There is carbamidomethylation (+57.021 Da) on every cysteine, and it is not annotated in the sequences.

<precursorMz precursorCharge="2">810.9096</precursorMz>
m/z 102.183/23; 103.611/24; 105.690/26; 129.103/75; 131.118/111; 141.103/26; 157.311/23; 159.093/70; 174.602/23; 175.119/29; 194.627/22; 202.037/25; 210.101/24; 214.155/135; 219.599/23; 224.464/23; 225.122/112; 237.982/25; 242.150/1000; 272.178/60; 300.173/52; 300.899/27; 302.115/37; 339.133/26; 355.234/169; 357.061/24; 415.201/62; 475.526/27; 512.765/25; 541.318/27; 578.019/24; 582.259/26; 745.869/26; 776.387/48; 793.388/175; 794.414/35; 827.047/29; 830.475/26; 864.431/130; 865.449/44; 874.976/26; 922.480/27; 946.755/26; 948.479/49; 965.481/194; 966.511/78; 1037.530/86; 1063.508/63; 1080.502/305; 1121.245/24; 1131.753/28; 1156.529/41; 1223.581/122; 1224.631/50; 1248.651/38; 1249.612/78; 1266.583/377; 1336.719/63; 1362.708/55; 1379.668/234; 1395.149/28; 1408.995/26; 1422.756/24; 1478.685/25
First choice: (+42.01)-AQIWDTAGLERYR (0.60)
Assigned peaks: y1 at 175.119, y8-NH3 at 948.479, y9-NH3 at 1063.508, y10-NH3 at 1249.612, y12-NH3++ at 745.869, immonium W at 159.093

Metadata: Sample organism: Homo sapiens. Enzyme used for proteolysis: trypsin. Frag. method: HCD.